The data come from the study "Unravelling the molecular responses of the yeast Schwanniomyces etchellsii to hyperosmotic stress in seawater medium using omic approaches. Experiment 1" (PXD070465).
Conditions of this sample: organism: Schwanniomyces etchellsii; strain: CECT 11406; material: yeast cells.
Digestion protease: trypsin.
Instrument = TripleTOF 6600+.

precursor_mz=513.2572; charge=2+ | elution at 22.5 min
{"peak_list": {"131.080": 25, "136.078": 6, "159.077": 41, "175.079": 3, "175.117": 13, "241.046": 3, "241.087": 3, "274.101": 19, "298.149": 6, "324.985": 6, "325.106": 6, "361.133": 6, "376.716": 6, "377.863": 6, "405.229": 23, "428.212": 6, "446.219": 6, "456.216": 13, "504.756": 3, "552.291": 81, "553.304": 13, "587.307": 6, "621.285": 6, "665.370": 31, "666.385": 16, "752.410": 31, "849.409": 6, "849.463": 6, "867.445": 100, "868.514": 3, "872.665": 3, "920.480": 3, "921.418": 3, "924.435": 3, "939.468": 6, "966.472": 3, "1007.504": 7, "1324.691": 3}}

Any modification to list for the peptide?
No, none to report.

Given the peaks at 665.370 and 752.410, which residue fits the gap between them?
Taking the difference yields 87.040, in agreement with serine (S), residue mass 87.032.

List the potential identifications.
SADSLFMVR, confident

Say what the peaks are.
175.117 is y(1), 405.229 is y(3), 552.291 is y(4), 665.370 is y(5), 752.410 is y(6), 376.716 is y(6)++, 867.445 is y(7), 159.077 is b(2), 274.101 is b(3), 361.133 is b(4), 621.285 is b(6), 920.480 is y(8)-H2O, 456.216 is b(5)-H2O, 131.080 is a(2)

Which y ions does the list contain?
y1, y3, y4, y5, y6 and y7.